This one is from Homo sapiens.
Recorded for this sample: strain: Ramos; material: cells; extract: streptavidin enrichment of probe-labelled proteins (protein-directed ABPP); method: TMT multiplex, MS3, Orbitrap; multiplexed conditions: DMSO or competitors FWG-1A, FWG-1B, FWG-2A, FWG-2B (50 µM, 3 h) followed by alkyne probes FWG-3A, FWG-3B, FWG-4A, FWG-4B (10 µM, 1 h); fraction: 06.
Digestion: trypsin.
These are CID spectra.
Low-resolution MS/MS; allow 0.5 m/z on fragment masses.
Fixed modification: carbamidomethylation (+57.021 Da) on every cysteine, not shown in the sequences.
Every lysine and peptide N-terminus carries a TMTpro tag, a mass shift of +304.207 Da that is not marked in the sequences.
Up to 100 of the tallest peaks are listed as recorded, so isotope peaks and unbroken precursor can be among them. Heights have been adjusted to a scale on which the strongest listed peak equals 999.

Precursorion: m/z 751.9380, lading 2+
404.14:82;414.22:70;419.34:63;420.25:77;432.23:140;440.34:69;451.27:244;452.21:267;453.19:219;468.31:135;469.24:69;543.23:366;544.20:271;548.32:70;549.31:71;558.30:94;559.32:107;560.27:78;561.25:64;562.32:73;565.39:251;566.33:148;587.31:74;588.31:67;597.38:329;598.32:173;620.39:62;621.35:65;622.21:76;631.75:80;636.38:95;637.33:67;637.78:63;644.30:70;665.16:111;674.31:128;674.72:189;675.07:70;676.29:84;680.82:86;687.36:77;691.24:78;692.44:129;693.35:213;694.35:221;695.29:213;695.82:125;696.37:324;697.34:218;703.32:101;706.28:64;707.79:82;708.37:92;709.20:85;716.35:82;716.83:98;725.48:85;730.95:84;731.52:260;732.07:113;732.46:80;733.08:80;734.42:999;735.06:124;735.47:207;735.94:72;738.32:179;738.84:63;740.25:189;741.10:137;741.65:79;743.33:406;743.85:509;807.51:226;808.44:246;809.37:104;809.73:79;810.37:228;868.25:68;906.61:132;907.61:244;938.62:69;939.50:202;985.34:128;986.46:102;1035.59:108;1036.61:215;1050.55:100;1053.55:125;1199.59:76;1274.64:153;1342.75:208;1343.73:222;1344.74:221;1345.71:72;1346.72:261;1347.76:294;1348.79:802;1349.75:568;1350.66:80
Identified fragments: 451.27 (y1+), 565.39 (y2+), 694.35 (y3+), 807.51 (y4+), 906.61 (y5+), 1035.59 (y6+), 468.31 (b1+), 597.38 (b2+), 696.37 (b3+), 938.62 (b5+), 548.32 (y2-NH3+), 440.34 (a1+), 743.33 (precursor-H2O++), 743.85 (precursor-NH3++), 598.32 (b2+ iso1)
First choice: YEVLENK
Assignment confidence: 0.90
Lower-ranked matches: nothing close
Formula: C56[13C]14H113N11[15N]4O20 | Calculated monoisotopic mass: 1501.8637 Da | Backbone bonds with an ion: 6 of 6 | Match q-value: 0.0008 | Protein: Structural maintenance of chromosomes protein 2 (SMC2, O95347) | Location: 773-779 | Taxon: Homo sapiens | Order not fixed by the main ion series: none